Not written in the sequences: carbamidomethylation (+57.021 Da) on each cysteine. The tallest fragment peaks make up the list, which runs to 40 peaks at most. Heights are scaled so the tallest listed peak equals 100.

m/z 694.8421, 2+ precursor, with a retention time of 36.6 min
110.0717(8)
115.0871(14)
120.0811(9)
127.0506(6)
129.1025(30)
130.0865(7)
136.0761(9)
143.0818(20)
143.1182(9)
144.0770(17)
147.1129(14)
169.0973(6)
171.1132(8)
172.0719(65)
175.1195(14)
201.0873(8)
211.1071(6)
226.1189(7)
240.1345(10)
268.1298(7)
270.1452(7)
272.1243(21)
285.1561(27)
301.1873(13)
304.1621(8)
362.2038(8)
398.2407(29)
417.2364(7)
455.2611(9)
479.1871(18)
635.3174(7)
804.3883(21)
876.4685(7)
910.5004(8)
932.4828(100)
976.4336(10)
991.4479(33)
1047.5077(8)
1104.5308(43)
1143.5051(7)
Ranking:
1. NGIGDPTVSAGPPGK plus a sodium ion in place of a proton (+21.982 Da), site not determined (confidence 90%)
Protein's organism: Mus musculus | Observed mass: 1387.670 Da
Fragment annotation:
172.07 → b2
1104.53 → y12
991.45 → b11
129.10 → y1-H2O
398.24 → y4
285.16 → b3
479.19 → b5
144.08 → a2
147.11 → y1
301.19 → y3
455.26 → y5
143.12 → internal GI-CO
171.11 → internal GI
910.50 → y10
1047.51 → y11
130.09 → y1-NH3
226.12 → internal AGP
268.13 → b3-NH3

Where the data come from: Species: Mus musculus. Sample conditions: strain: C57BL/6J; material: isolated lung alveolar type 2 cells; genotype: Sftpc I73T knock-in (I73T/CreERT). The peptides come from proteins digested with trypsin. Mass spectrometer: Q Exactive HF. Fragmentation method: HCD.